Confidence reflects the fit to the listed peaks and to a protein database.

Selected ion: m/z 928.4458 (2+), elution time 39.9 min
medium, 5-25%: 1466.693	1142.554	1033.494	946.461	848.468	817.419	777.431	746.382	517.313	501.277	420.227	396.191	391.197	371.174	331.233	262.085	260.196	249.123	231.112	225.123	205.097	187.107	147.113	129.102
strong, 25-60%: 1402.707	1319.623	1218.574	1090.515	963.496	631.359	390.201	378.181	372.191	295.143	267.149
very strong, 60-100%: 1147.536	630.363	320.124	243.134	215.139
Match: EIFFTAGGSEADNWALK
Estimated probability: 0.99
Other contenders: none close
Modifications: none; Formula: C85H122N20O27; Monoisotopic mass: 1854.8788 Da; Share of listed intensity explained: 68%; Bonds covered: 15 of 16; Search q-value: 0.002; Measured neutral mass: 1854.877 Da; Peptide ends: one end was not made by the enzyme
Peak labels:
129.102 → y1-H2O
147.113 → y1
215.139 → a2
225.123 → b2-H2O
231.112 → int FT-H2O
243.134 → b2
249.123 → int FT
260.196 → y2
267.149 → int FF-CO
295.143 → int FF
331.233 → y3
372.191 → b3-H2O
378.181 → int FFT-H2O
390.201 → b3
396.191 → int FFT
517.313 → y4
631.359 → y5
746.382 → y6
817.419 → y7
946.461 → y8
1033.494 → y9
1090.515 → y10
1147.536 → y11
1218.574 → y12
1319.623 → y13
1466.693 → y14

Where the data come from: Recorded for this sample: organism: SEM1b microbial consortium (Ruminiclostridium thermocellum, Coprothermobacter proteolyticus, Methanothermobacter thermautotrophicus and others); material: cells from culture; medium: spruce cellulose medium; time: 13 h. The proteins were cleaved with trypsin. MS instrument: Q Exactive | fragmentation: HCD.